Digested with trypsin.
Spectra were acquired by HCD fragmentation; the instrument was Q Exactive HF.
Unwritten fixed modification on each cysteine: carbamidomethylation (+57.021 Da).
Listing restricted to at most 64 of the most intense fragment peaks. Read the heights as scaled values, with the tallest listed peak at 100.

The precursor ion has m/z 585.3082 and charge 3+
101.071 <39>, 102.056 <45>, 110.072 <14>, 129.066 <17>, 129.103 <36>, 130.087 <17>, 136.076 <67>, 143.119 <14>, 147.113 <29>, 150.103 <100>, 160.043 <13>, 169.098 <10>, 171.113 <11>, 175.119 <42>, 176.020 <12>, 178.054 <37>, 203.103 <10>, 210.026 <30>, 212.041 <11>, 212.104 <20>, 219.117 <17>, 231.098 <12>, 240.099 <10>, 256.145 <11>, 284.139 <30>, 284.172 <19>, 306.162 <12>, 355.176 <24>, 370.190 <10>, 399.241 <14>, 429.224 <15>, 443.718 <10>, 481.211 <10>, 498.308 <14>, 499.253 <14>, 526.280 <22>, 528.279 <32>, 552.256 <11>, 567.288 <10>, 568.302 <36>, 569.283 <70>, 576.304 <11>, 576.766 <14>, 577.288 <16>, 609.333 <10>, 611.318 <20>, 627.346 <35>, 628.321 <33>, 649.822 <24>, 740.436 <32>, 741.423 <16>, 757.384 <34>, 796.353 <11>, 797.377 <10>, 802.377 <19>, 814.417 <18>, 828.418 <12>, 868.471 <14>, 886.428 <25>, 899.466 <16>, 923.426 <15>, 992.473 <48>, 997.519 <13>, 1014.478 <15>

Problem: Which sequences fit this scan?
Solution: RIEETQEQIETLHK
Confidence: 0.99

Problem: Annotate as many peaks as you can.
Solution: 101.071 (Imm-Q); 102.056 (Imm-E); 110.072 (Imm-H); 129.103 (y1-H2O); 130.087 (y1-NH3); 147.113 (y1); 284.172 (y2); 306.162 (b5-H2O²⁺); 370.190 (b6-H2O²⁺); 399.241 (b3); 443.718 (b7²⁺); 498.308 (y4); 499.253 (QEQI internal); 528.279 (b4); 609.333 (y5-H2O); 611.318 (b5-H2O); 627.346 (y5); 740.436 (y6); 757.384 (b6); 886.428 (b7); 1014.478 (b8)